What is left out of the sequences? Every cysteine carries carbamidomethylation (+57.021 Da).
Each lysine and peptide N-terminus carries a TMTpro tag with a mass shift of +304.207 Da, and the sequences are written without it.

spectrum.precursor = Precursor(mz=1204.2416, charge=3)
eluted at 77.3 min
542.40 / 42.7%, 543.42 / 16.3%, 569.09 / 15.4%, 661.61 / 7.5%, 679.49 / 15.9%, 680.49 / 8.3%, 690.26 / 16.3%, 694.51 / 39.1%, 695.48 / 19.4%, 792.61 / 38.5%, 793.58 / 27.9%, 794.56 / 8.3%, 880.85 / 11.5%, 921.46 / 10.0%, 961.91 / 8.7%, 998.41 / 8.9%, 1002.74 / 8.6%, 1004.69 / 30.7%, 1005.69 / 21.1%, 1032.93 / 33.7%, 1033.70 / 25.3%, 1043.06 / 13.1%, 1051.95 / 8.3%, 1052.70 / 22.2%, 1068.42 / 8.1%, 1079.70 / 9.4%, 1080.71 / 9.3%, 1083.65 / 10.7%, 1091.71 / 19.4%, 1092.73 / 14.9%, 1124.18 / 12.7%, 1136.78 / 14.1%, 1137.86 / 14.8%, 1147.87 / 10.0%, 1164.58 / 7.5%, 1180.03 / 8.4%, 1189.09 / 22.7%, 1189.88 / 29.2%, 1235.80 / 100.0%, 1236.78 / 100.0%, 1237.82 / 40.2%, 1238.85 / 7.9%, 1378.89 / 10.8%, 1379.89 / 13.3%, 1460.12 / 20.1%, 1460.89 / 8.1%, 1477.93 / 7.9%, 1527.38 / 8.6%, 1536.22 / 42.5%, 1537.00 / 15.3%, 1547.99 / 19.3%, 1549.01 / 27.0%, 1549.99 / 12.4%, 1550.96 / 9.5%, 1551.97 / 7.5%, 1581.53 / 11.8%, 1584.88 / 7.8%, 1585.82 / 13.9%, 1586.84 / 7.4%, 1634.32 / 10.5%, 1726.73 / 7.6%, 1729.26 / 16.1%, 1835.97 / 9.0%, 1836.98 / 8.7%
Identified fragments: 542.40 y6; 679.49 y7 +H; 792.61 y8 +L; 1004.69 y10 +PD; 1091.71 y11 +S; 1378.89 y13 +TW; 690.26 y13++; 1032.93 y20++; 1068.42 y21++ +A; 694.51 b4; 1079.70 b7 +PCQ; 1136.78 b8 +G; 569.09 b8++; 1235.80 b9 +V; 1547.99 b13; 661.61 y7-H2O; 543.42 y6 M+1; 680.49 y7 M+1; 695.48 b4 M+1; 1005.69 y10 M+1; 1092.73 y11 M+1
Proposed peptides: {"FGGQPCQGVPGSAPCGQAGDTWSPDLHPVGGGR": "90%"}
Mods: only the fixed ones
Precursor mass error: +6.3 ppm
Bond coverage: 12 of 32
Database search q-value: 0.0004
Protein: Protein FAM53B (FAM53B, Q14153)
Residues: 190-222
Taxon: Homo sapiens
Neutral mass: 3609.703 Da
Residues whose order the peaks leave open: F1-Q4, P5-Q7, P10-S12, P14-D20, T21-W22, P24-D25, P28-R33

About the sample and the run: Material from Homo sapiens was analysed. The proteins underwent trypsin digestion. The spectra were recorded with CID fragmentation. Fragment masses are of low resolution, good to about 0.5 m/z.